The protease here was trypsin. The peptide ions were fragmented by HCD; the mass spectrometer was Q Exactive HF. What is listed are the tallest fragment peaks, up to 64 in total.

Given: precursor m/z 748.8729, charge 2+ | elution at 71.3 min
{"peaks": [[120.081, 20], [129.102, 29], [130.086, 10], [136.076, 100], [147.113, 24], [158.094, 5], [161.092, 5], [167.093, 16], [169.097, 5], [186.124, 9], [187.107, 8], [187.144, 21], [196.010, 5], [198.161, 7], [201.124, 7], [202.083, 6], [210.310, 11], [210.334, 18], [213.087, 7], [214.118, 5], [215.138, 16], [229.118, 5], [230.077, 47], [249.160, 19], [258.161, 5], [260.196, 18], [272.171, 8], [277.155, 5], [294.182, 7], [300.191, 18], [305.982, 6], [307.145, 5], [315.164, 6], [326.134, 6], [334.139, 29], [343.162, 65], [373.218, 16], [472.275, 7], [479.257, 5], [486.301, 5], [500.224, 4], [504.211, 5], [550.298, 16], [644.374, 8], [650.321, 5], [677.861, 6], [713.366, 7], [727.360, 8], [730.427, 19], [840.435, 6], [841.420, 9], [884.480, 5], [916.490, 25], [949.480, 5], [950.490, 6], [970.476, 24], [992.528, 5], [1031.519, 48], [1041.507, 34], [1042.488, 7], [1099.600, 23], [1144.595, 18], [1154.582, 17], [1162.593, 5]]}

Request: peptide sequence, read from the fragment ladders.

The precursor appears at m/z 748.8729 with charge 2+; its neutral mass is 1495.731 Da.

For the y series, read from the C-terminus and start from water plus a proton (19.018):
y1 147.113: +128.095 = K
y2 294.182: +147.069 = F
y4 479.257: +185.075 = maybe A + N, or G + Q; order not shown
y5 550.298: +71.041 = A
y6 713.366: +163.068 = Y
y7 841.420: +128.054 = Q
y8 970.476: +129.056 = E
y9 1041.507: +71.031 = A
y10 1154.582: +113.075 = L/I
Step from the last y ion to MH+: 342.16 = an unread stretch

b ladder as read from the N-terminus, with a proton (1.007) as the base:
b2 230.077: +229.070 = maybe D + N; order not shown
b3 343.162: +113.085 = L/I

That gives [229.070]LLAEQYA[185.075]FK; these steps do not settle the rest. L = Leu or Ile.

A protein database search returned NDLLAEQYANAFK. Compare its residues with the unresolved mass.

ND accounts for the 229.070 gap (calc. 229.070).
NA accounts for the 185.075 gap (calc. 185.080).
Calculated mass 1495.731 Da; observed 1495.731 Da.

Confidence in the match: near certain
Explained peaks: 120.08 -> F immonium | 129.10 -> y1-H2O | 130.09 -> y1-NH3 | 136.08 -> Y immonium | 147.11 -> y1 | 201.12 -> int(DL-CO) | 202.08 -> a2 | 229.12 -> int(DL) | 230.08 -> b2 | 277.16 -> y2-NH3 | 294.18 -> y2 | 315.16 -> a3 | 326.13 -> b3-NH3 | 343.16 -> b3 | 479.26 -> y4 | 550.30 -> y5 | 713.37 -> y6 | 841.42 -> y7 | 970.48 -> y8 | 1041.51 -> y9 | 1154.58 -> y10